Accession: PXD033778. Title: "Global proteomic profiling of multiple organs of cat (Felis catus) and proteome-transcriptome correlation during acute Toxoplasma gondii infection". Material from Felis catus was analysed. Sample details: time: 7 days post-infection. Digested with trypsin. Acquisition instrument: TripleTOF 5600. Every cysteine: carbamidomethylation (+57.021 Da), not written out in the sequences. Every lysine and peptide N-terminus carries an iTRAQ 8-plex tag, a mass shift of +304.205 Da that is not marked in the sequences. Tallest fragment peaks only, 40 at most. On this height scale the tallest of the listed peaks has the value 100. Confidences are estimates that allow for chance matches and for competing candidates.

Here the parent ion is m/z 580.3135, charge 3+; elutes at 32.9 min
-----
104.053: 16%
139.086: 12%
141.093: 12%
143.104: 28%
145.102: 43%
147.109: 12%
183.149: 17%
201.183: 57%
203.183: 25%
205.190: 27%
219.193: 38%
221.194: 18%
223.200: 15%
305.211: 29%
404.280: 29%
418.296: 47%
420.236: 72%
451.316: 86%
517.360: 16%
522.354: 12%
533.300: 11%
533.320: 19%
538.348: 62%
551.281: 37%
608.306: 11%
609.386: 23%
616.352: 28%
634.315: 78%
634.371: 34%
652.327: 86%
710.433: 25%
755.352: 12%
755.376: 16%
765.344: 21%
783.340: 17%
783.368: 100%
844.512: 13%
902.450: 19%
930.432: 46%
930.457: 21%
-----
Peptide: DMTMFVTASK, 0.99
Calculated monoisotopic mass: 1737.9255 Da
Error: -3.9 ppm
Bond coverage: 9 of 9
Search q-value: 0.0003
Organism: Felis catus
Residues whose order the peaks leave open: none
Labelled peaks: 451.316 y1, 538.348 y2, 609.386 y3, 710.433 y4, 420.236 b1, 551.281 b2, 652.327 b3, 783.368 b4, 930.432 b5, 634.315 b3-H2O, 755.376 a4, 104.053 Imm-M, 305.211 cleaved tag